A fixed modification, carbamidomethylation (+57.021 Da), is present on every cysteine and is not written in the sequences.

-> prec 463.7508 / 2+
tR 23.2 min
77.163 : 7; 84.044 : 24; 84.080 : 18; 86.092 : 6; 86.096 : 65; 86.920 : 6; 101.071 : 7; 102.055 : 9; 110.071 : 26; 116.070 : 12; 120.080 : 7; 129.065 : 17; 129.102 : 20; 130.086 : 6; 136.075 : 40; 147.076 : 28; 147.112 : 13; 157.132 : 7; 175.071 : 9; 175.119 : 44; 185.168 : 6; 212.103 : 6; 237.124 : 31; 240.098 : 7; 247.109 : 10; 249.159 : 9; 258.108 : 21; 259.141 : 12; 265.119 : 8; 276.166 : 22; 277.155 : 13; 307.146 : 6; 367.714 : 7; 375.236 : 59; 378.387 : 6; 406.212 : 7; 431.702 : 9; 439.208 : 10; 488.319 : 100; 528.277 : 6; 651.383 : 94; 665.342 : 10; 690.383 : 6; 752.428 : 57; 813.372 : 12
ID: SSTYLVTR, 0.99
PTMs: none; Formula: C40H67N11O14; Monoisotopic mass: 925.4869 Da; Cleavages seen: 6 of 7; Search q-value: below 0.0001; Protein: Transmembrane protein (TGME49_217530, S8EN88); Organism: Toxoplasma gondii
Annotated peaks: y1 at 175.119 | y2 at 276.166 | y3 at 375.236 | y4 at 488.319 | y5 at 651.383 | y6 at 752.428 | b2 at 175.071 | y2-17 at 259.141 | y6-18^2 at 367.714 | b3-18 at 258.108 | a2 at 147.076 | TY-28 internal at 237.124 | TY-18 internal at 247.109 | YL-28 internal at 249.159 | TY internal at 265.119 | YL internal at 277.155 | imm L/I at 86.096 | imm Y at 136.075

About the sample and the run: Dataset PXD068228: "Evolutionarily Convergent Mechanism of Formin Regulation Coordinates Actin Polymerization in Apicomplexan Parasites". Organism of origin: Toxoplasma gondii ME49. Sample conditions: strain: ME49; extract: in-gel tryptic digest. Protease used: trypsin. The mass spectrometer was Orbitrap Eclipse.